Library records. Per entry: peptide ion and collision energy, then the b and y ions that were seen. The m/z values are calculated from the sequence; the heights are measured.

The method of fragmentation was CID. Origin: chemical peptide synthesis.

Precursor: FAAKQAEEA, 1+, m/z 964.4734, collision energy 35
418.245: I = 6 [b4]; 546.303: I = 26 [b5]; 547.236: I = 8 [y5]; 617.341: I = 22 [b6]; 675.331: I = 20 [y6];
746.383: I = 79 [b7]; 817.405: I = 2 [y8]; 875.426: I = 100 [b8]

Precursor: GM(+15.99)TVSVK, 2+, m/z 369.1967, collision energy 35
147.113: I = 11 [y1]; 205.064: I = 37 [b2]; 246.181: I = 5 [y2]; 306.112: I = 16 [b3]; 333.213: I = 21 [y3];
340.686: I = 47 [y6^2]; 405.180: I = 5 [b4]; 432.282: I = 21 [y4]; 533.329: I = 100 [y5]; 591.281: I = 5 [b6]

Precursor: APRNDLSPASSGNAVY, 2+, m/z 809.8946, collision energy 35
325.198: I = 2 [b3]; 439.241: I = 1 [b4]; 505.257: I = 1 [b10^2]; 548.773: I = 2 [b11^2]; 554.268: I = 9 [b5];
577.283: I = 3 [b12^2]; 610.283: I = 5 [y6]; 634.305: I = 11 [b13^2]; 667.352: I = 25 [b6]; 669.823: I = 41 [b14^2];
697.315: I = 10 [y7]; 719.358: I = 100 [b15^2]; 725.850: I = 3 [y14^2]; 754.384: I = 65 [b7]; 768.352: I = 2 [y8];
774.376: I = 7 [y15^2]; 851.437: I = 3 [b8]; 865.405: I = 52 [y9]; 922.474: I = 21 [b9]; 952.437: I = 15 [y10];
1009.506: I = 15 [b10]; 1065.521: I = 2 [y11]; 1096.538: I = 8 [b11]; 1153.560: I = 4 [b12]; 1267.603: I = 3 [b13];
1294.591: I = 2 [y13]; 1338.640: I = 7 [b14]